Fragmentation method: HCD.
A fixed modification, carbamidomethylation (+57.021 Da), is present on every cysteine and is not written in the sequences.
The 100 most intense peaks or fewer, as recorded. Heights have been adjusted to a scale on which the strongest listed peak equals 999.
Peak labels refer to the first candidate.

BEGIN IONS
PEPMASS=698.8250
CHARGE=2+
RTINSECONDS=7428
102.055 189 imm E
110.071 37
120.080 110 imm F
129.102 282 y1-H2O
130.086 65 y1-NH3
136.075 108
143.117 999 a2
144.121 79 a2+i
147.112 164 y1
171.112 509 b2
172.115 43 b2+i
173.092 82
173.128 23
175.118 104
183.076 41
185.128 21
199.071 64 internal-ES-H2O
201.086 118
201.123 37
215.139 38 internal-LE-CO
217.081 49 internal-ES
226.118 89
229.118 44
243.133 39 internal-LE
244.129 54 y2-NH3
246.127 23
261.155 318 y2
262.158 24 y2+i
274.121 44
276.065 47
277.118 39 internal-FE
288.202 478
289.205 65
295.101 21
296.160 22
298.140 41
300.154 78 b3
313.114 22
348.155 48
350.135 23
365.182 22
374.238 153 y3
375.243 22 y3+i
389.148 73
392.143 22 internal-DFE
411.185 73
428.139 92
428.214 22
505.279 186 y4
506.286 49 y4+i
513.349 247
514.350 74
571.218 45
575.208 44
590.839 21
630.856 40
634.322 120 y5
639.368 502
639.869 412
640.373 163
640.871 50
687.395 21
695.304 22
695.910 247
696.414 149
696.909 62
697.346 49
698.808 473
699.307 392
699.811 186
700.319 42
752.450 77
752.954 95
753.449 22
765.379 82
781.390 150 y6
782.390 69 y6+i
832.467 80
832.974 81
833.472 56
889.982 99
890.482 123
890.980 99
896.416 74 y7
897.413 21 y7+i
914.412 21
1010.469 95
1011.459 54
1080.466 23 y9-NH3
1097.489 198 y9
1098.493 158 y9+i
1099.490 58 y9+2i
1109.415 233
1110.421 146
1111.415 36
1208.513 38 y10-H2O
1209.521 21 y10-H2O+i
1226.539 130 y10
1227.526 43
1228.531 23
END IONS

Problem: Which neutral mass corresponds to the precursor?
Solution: Neutral mass = 2 × (m/z − 1.00728) = 1395.635 Da.

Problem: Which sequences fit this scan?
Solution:
1. GLESNDFEMLNK	almost certain, 99%

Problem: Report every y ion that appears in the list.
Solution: y1, y2, y3, y4, y5, y6, y7, y9 and y10.

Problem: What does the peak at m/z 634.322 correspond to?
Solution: At m/z 634.322: y5, corresponding to the last 5 residues (EMLNK), charge 1+.

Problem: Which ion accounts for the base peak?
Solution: m/z 143.117 is a2: the first 2 residues (GL), charge 1+, minus CO.